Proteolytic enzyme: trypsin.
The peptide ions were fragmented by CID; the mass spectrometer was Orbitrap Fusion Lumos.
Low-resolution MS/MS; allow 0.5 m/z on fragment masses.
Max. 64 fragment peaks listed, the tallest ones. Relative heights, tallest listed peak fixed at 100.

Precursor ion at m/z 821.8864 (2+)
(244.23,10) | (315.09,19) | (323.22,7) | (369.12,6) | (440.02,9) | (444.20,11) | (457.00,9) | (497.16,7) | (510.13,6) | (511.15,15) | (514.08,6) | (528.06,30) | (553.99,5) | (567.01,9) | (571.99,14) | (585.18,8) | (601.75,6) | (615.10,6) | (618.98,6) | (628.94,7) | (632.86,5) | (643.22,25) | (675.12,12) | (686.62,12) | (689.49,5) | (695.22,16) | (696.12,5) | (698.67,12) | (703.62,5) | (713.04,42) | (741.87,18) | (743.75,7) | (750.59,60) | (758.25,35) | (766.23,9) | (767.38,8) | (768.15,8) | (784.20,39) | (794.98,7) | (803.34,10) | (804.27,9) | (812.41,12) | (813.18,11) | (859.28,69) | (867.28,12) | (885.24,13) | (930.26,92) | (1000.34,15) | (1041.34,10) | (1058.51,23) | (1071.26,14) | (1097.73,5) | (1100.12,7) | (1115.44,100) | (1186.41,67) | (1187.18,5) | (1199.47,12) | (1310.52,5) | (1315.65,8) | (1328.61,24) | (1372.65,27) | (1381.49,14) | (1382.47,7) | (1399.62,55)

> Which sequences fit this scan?
AAQGEAGQATDAQEAPK
Conf.: 0.99
Also possible: n/a

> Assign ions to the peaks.
y11 1115.44
y9 930.26
y8 859.28
y12 1186.41
y15++ 750.59
b15 1399.62
b8 713.04
b9 784.20
y7 758.25
b6 528.06
y14 1372.65
y6 643.22
b14 1328.61
y10 1058.51
y3 315.09
y15-H2O++ 741.87
b8-H2O 695.22
b6-NH3 511.15
b11 1000.34
y5 571.99
b15-H2O 1381.49
b12 1071.26
b10 885.24
b10-H2O 867.28
y14++ 686.62
b13 1199.47
y4 444.20
y10-NH3 1041.34
y2 244.23
b5-NH3 440.02
b9-H2O 766.23
b7-H2O 567.01
b5 457.00
y13 1315.65
b7 585.18
b6-H2O 510.13
b14-H2O 1310.52